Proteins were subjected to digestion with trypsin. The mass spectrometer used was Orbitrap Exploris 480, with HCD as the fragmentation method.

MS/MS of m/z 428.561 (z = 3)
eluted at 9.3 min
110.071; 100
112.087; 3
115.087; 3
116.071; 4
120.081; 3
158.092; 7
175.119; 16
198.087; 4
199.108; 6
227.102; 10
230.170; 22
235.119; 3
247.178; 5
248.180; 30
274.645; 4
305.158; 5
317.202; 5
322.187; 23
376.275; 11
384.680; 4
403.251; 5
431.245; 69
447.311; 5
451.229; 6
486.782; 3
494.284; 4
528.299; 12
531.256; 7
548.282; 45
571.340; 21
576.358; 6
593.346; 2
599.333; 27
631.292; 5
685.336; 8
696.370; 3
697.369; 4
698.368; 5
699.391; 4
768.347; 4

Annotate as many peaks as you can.
imm. H (110.07), imm. R-17 (112.09), imm. F (120.08), y1-17 (158.09), y1 (175.12), int. PE-28 (199.11), int. PE (227.10), tag ion (230.17), int. HP (235.12), y4^2 (274.65), y2-17 (305.16), b1 (317.20), y2 (322.19), a2 (403.25), b2 (431.25), y3 (451.23), b3 (528.30), y4-17 (531.26), y4 (548.28), a4 (571.34), b4 (599.33), y5 (685.34)

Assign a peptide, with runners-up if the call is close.
1. [TMT6plex]-SNPAHPEFR | 99%

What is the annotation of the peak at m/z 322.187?
m/z: 322.187 | Ion: y2 | Description: the last 2 residues (FR), charge 1+

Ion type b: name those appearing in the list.
b1, b2, b3 and b4.

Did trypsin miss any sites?
There are none.

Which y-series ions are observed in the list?
y1, y2, y3, y4 and y5.